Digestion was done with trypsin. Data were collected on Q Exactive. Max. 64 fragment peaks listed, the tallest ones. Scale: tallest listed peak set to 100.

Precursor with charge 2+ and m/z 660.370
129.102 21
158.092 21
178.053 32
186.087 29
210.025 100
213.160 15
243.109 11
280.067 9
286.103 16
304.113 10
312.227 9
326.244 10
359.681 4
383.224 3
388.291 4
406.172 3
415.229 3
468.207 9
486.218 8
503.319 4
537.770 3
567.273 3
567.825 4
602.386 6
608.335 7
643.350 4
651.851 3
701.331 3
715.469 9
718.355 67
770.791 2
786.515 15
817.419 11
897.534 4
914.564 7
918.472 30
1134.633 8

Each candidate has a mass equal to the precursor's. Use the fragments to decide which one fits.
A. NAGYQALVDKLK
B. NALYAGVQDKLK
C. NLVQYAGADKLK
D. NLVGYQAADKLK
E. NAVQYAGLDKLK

Answer: A

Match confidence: secure
Matched peaks: 388.291 [y3], 503.319 [y4], 602.386 [y5], 715.469 [y6], 786.515 [y7], 914.564 [y8], 567.825 [y10²⁺], 186.087 [b2], 243.109 [b3], 406.172 [b4], 718.355 [b7], 817.419 [b8], 129.102 [y1-H2O], 897.534 [y8-NH3], 701.331 [b7-NH3], 158.092 [a2], 651.851 [precursor-NH3²⁺], 213.160 [int(LV)]